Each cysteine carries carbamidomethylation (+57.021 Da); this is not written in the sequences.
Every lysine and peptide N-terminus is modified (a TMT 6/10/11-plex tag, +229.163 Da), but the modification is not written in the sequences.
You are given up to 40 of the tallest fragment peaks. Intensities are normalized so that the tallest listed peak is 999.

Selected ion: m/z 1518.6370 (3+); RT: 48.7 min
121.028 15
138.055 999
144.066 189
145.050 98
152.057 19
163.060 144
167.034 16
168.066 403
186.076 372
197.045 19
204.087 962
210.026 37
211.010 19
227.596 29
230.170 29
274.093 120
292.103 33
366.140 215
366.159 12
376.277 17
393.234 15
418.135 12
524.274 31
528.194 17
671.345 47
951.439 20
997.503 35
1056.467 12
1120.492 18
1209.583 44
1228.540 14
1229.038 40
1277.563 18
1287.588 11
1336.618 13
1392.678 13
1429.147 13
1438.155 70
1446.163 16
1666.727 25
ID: YMFPAGTPDPEYPNDANETGTR, glycosylated (about 1882 Da of glycan, composition uncertain) (fairly high)
Observed mass: 4552.889 Da
Peak identities:
138.055 → HexNAc fragment oxonium
144.066 → HexNAc fragment oxonium
168.066 → HexNAc-2H2O oxonium
186.076 → HexNAc-H2O oxonium
204.087 → HexNAc oxonium
230.170 → tag ion
274.093 → NeuAc-H2O oxonium
292.103 → NeuAc oxonium
366.140 → HexHexNAc oxonium
393.234 → b1
524.274 → b2
528.194 → Hex2HexNAc oxonium
671.345 → b3
997.503 → b7
1056.467 → y10-H2O
1209.583 → b9
1336.618 → Y0++
1438.155 → Y1++

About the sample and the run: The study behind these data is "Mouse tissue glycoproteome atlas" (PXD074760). The sample is from Mus musculus. RIPA lysis, acetone precipitation, reduction/alkylation, trypsin digestion, TMT11plex labelling per tissue (5 male, 5 female, pooled reference), ZIC-HILIC glycopeptide enrichment; nanoLC on Aurora column, Orbitrap Exploris 240, positive DDA, stepped HCD for glycopeptides. Enzyme: trypsin. The fragmentation method was HCD, and the measurements were made on Orbitrap Exploris 240.